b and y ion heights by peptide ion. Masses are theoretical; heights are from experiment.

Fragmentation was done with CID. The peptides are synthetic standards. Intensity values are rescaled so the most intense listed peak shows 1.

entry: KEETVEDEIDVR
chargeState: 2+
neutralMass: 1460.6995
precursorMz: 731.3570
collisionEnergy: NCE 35
mz_values: [258.145,274.187,373.688,387.187,389.214,416.190,438.209,488.235,502.298,538.267,587.304,594.767,631.341,644.301,667.310,716.346,746.368,831.373,875.411,960.416,974.479,1073.500,1075.527,1188.527,1204.569,1287.595,1333.612]
intensity_values: [0.02,0.59,0.01,0.03,0.03,0.01,0.01,0.02,0.06,0.01,0.11,0.01,0.21,0.01,0.04,0.05,0.11,0.20,0.25,0.07,0.13,0.04,0.15,1.00,0.16,0.03,0.16]
annotation: ["b2","y2","y6(2+)","b3","y3","b7(2+)","y7(2+)","b4","y4","y9(2+)","b5","b10(2+)","y5","b11(2+)","y11(2+)","b6","y6","b7","y7","b8","y8","b9","y9","b10","y10","b11","y11"]

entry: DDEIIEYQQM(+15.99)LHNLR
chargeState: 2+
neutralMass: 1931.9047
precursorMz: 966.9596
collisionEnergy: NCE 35
mz_values: [288.203,360.104,402.246,464.245,473.188,528.274,539.305,586.272,609.806,652.389,674.327,715.314,730.869,766.340,787.411,799.424,823.362,851.933,878.378,909.446,927.483,1006.436,1055.542,1134.495,1218.605,1281.530,1347.647,1394.614,1460.731,1531.673,1573.816,1645.716,1702.858,1758.800]
intensity_values: [0.07,0.37,0.43,0.01,0.49,0.01,0.84,0.19,0.10,0.46,0.26,0.23,0.52,0.03,0.25,0.35,0.01,0.28,0.30,0.48,0.96,0.06,0.80,0.10,1.00,0.16,0.93,0.11,0.33,0.30,0.01,0.13,0.01,0.18]
annotation: ["y2","b3","y3","y7(2+)","b4","y8(2+)","y4","b5","y9(2+)","y5","y10(2+)","b6","y11(2+)","b12(2+)","y12(2+)","y6","b13(2+)","y13(2+)","b7","y14(2+)","y7","b8","y8","b9","y9","b10","y10","b11","y11","b12","y12","b13","y13","b14"]

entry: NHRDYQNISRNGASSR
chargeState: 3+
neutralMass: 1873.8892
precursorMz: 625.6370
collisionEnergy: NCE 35
mz_values: [239.124,252.109,262.122,262.151,296.146,343.654,349.183,374.196,407.683,408.210,417.712,420.220,464.705,474.254,477.242,521.247,523.237,531.276,591.284,595.305,642.813,676.837,686.300,699.835,728.345,734.350,747.386,763.864,807.380,812.401,814.359,834.418,850.896,928.402,1041.486,1128.518]
intensity_values: [0.01,0.06,0.02,0.02,0.01,0.01,0.03,0.02,0.06,0.06,0.02,0.03,0.18,0.05,0.46,0.10,0.41,0.05,0.25,0.09,0.11,1.00,0.05,0.02,0.04,0.36,0.01,0.07,0.09,0.01,0.05,0.02,0.14,0.06,0.02,0.01]
annotation: ["y5(2+)","b2","b4(2+)","y2","y6(2+)","b5(2+)","y3","y7(2+)","b6(2+)","b3","y8(2+)","y4","b7(2+)","y9(2+)","y5","b8(2+)","b4","y10(2+)","y6","y11(2+)","b10(2+)","y12(2+)","b5","b11(2+)","b12(2+)","y13(2+)","y7","b13(2+)","b14(2+)","y14(2+)","b6","y8","b15(2+)","b7","b8","b9"]

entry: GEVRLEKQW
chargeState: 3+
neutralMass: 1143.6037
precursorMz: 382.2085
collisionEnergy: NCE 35
mz_values: [187.071,205.097,221.624,231.129,278.166,286.140,295.650,333.156,342.687,352.192,406.735,430.243,442.241,461.251,470.764,479.777,544.298,555.325,590.293,684.367,703.377,812.462]
intensity_values: [0.16,0.03,0.01,0.01,0.01,0.01,0.01,0.01,0.02,0.01,0.01,0.08,0.01,0.03,0.09,1.00,0.01,0.01,0.01,0.01,0.01,0.01]
annotation: ["b2","y1","b4(2+)","y3(2+)","b5(2+)","b3","y4(2+)","y2","b6(2+)","y5(2+)","b7(2+)","y6(2+)","b4","y3","b8(2+)","y7(2+)","y8(2+)","b5","y4","b6","y5","b7"]

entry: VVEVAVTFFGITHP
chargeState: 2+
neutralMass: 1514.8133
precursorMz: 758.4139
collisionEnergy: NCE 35
mz_values: [253.130,328.187,354.177,427.255,460.237,467.261,498.292,524.283,545.290,597.361,659.346,671.351,698.408,700.882,708.880,818.420,845.477,919.467,992.545,1018.536,1049.567,1089.573,1162.651,1188.641,1263.698,1317.684,1400.757]
intensity_values: [0.12,0.05,0.11,0.08,0.01,0.43,0.27,0.39,0.01,0.35,0.07,0.48,0.30,0.86,0.04,0.42,0.25,0.51,0.39,0.30,0.56,0.22,0.32,0.04,0.42,0.05,1.00]
annotation: ["y2","b3","y3","b4","y8(2+)","y4","b5","y5","y10(2+)","b6","y12(2+)","y6","b7","b13(2+)","y13(2+)","y7","b8","y8","b9","y9","b10","y10","b11","y11","b12","y12","b13"]

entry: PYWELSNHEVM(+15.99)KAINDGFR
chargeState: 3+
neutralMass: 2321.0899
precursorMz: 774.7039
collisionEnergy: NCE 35
mz_values: [261.123,322.187,361.185,379.209,447.203,460.751,494.236,514.235,534.269,576.245,578.757,608.279,628.291,648.324,689.329,701.808,716.854,721.363,765.856,776.361,792.400,801.375,817.391,857.917,873.933,890.404,914.938,920.495,938.455,1000.962,1027.463,1067.530,1074.496,1156.506,1166.599,1255.574,1295.641,1402.610,1432.700,1546.743,1633.775]
intensity_values: [0.22,0.03,0.01,0.63,0.18,0.07,0.08,0.06,0.14,0.28,0.17,0.40,0.15,0.15,0.32,0.21,0.37,0.70,0.72,0.01,0.80,0.30,0.77,0.22,1.00,0.06,0.04,0.22,0.56,0.23,0.11,0.31,0.07,0.12,0.10,0.15,0.01,0.07,0.01,0.01,0.01]
annotation: ["b2","y2","y6(2+)","y3","b3","y8(2+)","y4","b8(2+)","y9(2+)","b4","b9(2+)","y5","b10(2+)","y11(2+)","b5","b11(2+)","y12(2+)","y6","b12(2+)","b6","y7","b13(2+)","y14(2+)","b14(2+)","y15(2+)","b7","b15(2+)","y8","y16(2+)","b17(2+)","b8","y9","b18(2+)","b9","y10","b10","y11","b11","y12","y13","y14"]

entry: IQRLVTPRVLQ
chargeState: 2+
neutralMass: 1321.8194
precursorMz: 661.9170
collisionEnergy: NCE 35
mz_values: [242.150,260.160,356.229,357.219,359.229,398.251,463.295,482.806,511.335,515.330,532.340,541.346,588.882,605.375,610.404,612.383,711.451,713.430,808.504,812.499,925.583,964.605,1063.673,1081.684,1176.758,1209.743]
intensity_values: [0.07,0.06,0.01,0.01,0.01,0.19,0.01,0.64,0.10,0.08,0.30,0.16,1.00,0.12,0.21,0.33,0.24,0.38,0.02,0.41,0.64,0.02,0.01,0.02,0.05,0.01]
annotation: ["b2","y2","b6(2+)","y6(2+)","y3","b3","y8(2+)","b8(2+)","b4","y4","b9(2+)","y9(2+)","b10(2+)","y10(2+)","b5","y5","b6","y6","b7","y7","y8","b8","b9","y9","b10","y10"]

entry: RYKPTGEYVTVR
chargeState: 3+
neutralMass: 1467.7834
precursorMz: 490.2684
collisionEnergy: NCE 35
mz_values: [175.119,188.121,273.163,274.187,319.187,320.172,323.687,352.198,375.235,412.219,416.719,448.267,462.743,474.303,498.251,511.269,545.319,547.785,575.317,598.309,637.367,646.367,647.843,656.848,703.389,766.409,823.431,832.431,924.479,995.495,1021.531,1094.563,1149.626,1195.611]
intensity_values: [0.18,0.01,0.08,0.09,0.05,0.13,0.09,0.08,0.76,0.05,0.36,0.42,0.02,1.00,0.10,0.13,0.03,0.17,0.05,0.09,0.94,0.04,0.07,0.04,0.06,0.12,0.35,0.09,0.05,0.02,0.04,0.01,0.01,0.01]
annotation: ["y1","y3(2+)","b4(2+)","y2","y5(2+)","b2","b5(2+)","b6(2+)","y3","y7(2+)","b7(2+)","b3","y8(2+)","y4","b8(2+)","y9(2+)","b4","b9(2+)","y10(2+)","b10(2+)","y5","b5","b11(2+)","y11(2+)","b6","y6","y7","b7","y8","b8","y9","b9","y10","b10"]

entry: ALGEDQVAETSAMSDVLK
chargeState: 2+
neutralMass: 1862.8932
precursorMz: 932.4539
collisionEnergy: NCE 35
mz_values: [359.265,371.193,474.292,476.244,486.219,561.324,576.284,614.278,692.365,713.346,747.361,763.402,784.384,811.883,840.393,850.434,896.935,913.426,951.482,1014.474,1080.524,1101.506,1151.561,1172.543,1250.630,1303.583,1378.688,1390.615,1493.715,1505.642,1604.711,1622.758,1679.779,1717.795,1792.863]
intensity_values: [0.03,0.02,0.06,0.01,0.07,0.17,0.01,0.05,0.16,0.27,0.02,0.15,0.12,0.03,0.10,0.31,0.03,0.20,0.42,0.08,0.40,0.05,1.00,0.06,0.21,0.10,0.12,0.03,0.12,0.05,0.08,0.01,0.02,0.05,0.01]
annotation: ["y3","b4","y4","y9(2+)","b5","y5","y11(2+)","b6","y6","b7","y14(2+)","y7","b8","y15(2+)","y16(2+)","y8","y17(2+)","b9","y9","b10","y10","b11","y11","b12","y12","b13","y13","b14","y14","b15","b16","y15","y16","b17","y17"]

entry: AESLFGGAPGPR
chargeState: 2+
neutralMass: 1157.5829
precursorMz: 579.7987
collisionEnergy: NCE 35
mz_values: [175.119,201.087,272.172,288.119,306.167,329.193,379.701,401.203,426.246,436.243,479.759,497.283,544.280,548.271,554.305,605.293,611.326,662.314,733.352,758.394,830.404,871.478,887.426,958.510,984.479,1087.553]
intensity_values: [0.01,0.07,0.01,0.09,0.01,0.02,0.05,0.14,0.77,0.02,0.20,0.15,0.02,0.30,0.29,0.07,1.00,0.06,0.41,0.87,0.02,0.09,0.01,0.19,0.01,0.01]
annotation: ["y1","b2","y2","b3","y7(2+)","y3","y8(2+)","b4","y4","y9(2+)","y10(2+)","y5","y11(2+)","b5","y6","b6","y7","b7","b8","y8","b9","y9","b10","y10","b11","y11"]

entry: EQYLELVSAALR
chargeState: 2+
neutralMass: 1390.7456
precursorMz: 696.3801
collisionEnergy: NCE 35
mz_values: [258.108,288.203,359.240,365.235,421.172,429.756,430.277,486.298,517.309,534.256,567.830,616.378,631.859,663.298,729.462,776.383,858.504,875.451,962.483,971.588,1033.520,1104.557,1134.652,1217.641,1262.710]
intensity_values: [0.04,0.11,0.19,0.01,0.05,0.01,0.26,0.01,1.00,0.06,0.04,0.47,0.03,0.10,0.55,0.10,0.54,0.17,0.08,0.17,0.04,0.06,0.22,0.04,0.01]
annotation: ["b2","y2","y3","y7(2+)","b3","y8(2+)","y4","y9(2+)","y5","b4","y10(2+)","y6","y11(2+)","b5","y7","b6","y8","b7","b8","y9","b9","b10","y10","b11","y11"]

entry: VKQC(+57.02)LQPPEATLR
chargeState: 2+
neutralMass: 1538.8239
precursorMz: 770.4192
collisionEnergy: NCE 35
mz_values: [228.171,288.203,356.229,379.205,389.251,392.222,456.251,460.288,476.258,516.260,576.298,589.330,592.808,629.344,656.838,683.363,686.383,720.885,757.403,783.436,854.455,911.495,951.508,1024.579,1080.551,1151.588,1184.609,1252.635,1312.668,1365.719]
intensity_values: [0.01,0.01,0.03,0.02,0.02,0.01,0.01,0.05,0.02,0.02,0.01,0.03,0.03,0.07,0.06,0.03,0.10,0.06,0.34,1.00,0.02,0.15,0.01,0.06,0.04,0.03,0.10,0.01,0.07,0.04]
annotation: ["b2","y2","b3","b6(2+)","y3","y7(2+)","y8(2+)","y4","b8(2+)","b4","b10(2+)","y5","y10(2+)","b5","y11(2+)","b12(2+)","y6","y12(2+)","b6","y7","b7","y8","b8","y9","b9","b10","y10","b11","y11","b12"]

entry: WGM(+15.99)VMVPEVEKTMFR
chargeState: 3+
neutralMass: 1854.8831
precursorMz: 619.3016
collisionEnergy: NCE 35
mz_values: [175.119,227.118,244.108,322.187,391.143,406.210,453.228,455.744,490.212,520.266,554.276,568.792,618.326,682.370,683.846,702.339,720.321,733.381,806.898,811.413,817.374,835.409,910.482,946.416,1039.524,1045.484,1136.577,1174.527,1235.645,1302.622]
intensity_values: [0.01,0.09,0.10,0.05,0.16,0.04,0.09,0.16,0.41,0.17,0.23,0.83,0.03,0.11,1.00,0.08,0.07,0.80,0.67,0.20,0.02,0.48,0.06,0.02,0.01,0.02,0.07,0.01,0.01,0.01]
annotation: ["y1","y3(2+)","b2","y2","b3","y6(2+)","y3","y7(2+)","b4","y8(2+)","y4","y9(2+)","y10(2+)","y5","y11(2+)","b12(2+)","b6","y12(2+)","y13(2+)","y6","b7","y14(2+)","y7","b8","y8","b9","y9","b10","y10","b11"]

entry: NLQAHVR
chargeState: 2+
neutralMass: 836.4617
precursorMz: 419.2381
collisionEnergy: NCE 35
mz_values: [175.119,228.134,274.187,282.648,305.675,332.182,356.193,362.217,411.246,427.230,482.283,564.289,610.342,663.357,723.426]
intensity_values: [0.10,0.16,0.14,0.01,0.10,0.02,0.18,0.24,1.00,0.03,0.52,0.07,1.00,0.09,0.01]
annotation: ["y1","b2","y2","b5(2+)","y5(2+)","b6(2+)","b3","y6(2+)","y3","b4","y4","b5","y5","b6","y6"]